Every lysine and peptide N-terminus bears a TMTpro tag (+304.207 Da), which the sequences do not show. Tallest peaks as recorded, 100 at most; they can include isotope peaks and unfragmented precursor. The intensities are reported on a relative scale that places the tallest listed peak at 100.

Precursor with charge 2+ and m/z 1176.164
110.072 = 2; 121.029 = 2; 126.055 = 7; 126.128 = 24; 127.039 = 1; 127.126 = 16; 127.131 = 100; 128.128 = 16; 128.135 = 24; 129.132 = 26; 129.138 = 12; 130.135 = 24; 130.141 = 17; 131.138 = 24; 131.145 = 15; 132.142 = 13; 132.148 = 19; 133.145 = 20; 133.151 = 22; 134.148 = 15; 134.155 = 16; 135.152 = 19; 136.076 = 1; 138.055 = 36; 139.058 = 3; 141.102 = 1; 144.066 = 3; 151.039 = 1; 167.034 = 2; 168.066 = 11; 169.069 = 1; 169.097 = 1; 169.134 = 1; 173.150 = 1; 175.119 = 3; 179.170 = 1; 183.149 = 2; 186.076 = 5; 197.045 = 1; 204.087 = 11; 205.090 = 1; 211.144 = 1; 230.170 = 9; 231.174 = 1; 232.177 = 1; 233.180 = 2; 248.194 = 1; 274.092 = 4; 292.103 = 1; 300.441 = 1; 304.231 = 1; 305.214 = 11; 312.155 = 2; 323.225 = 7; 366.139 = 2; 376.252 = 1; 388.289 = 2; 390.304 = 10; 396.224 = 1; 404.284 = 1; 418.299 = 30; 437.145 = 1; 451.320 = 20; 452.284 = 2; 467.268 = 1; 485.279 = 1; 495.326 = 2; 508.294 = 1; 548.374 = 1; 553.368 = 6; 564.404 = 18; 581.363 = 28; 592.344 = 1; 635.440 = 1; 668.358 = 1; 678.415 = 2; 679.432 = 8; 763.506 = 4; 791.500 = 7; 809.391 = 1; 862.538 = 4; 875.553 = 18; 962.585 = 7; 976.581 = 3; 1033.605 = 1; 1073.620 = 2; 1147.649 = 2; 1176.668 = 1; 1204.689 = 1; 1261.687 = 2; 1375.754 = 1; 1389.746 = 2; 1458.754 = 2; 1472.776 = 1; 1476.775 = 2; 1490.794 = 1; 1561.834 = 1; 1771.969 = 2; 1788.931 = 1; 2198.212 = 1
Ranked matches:
- LYPIANGNNQSPVDIK	secure, 99%
Mods: only the fixed ones
Observed mass: 2350.313 Da
Order not fixed by the main ion series: P12-V13
Ions assigned: 451.320 -> y1 | 564.404 -> y2 | 679.432 -> y3 | 875.553 -> y5 | 962.585 -> y6 | 1204.689 -> y8 | 1375.754 -> y10 | 418.299 -> b1 | 581.363 -> b2 | 678.415 -> b3 | 791.500 -> b4 | 862.538 -> b5 | 976.581 -> b6 | 1033.605 -> b7 | 1147.649 -> b8 | 1261.687 -> b9 | 1389.746 -> b10 | 1476.775 -> b11 | 1073.620 -> y7-NH3 | 1472.776 -> y11-NH3 | 390.304 -> a1 | 553.368 -> a2 | 763.506 -> a4 | 183.149 -> int(PI-CO) | 211.144 -> int(PI) | 312.155 -> int(PVD) | 396.224 -> int(PIAN) | 136.076 -> Y immonium | 305.214 -> intact tag | 126.128 -> reporter ion | 127.126 -> reporter ion | 127.131 -> reporter ion | 128.128 -> reporter ion | 128.135 -> reporter ion | 129.132 -> reporter ion | 129.138 -> reporter ion | 130.135 -> reporter ion | 130.141 -> reporter ion | 131.138 -> reporter ion | 131.145 -> reporter ion | 132.142 -> reporter ion | 132.148 -> reporter ion | 133.145 -> reporter ion | 133.151 -> reporter ion | 134.148 -> reporter ion | 134.155 -> reporter ion | 135.152 -> reporter ion

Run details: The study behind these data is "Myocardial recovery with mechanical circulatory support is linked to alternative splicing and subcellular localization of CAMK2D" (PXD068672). Biological source: Homo sapiens. The study looks for molecular signatures of myocardial recovery after left ventricular assist device (LVAD) support in heart failure. Paired pre- and post-LVAD left ventricular samples from responders and non-responders, plus non-failing control hearts, were profiled by TMTpro quantitative proteomics and phosphoproteomics. Conditions of this sample: material: left ventricular myocardium. Cleavage enzyme: trypsin. Spectra from Q Exactive HF-X. Where isotope peaks gave a fragment's charge, it was converted to its singly charged m/z.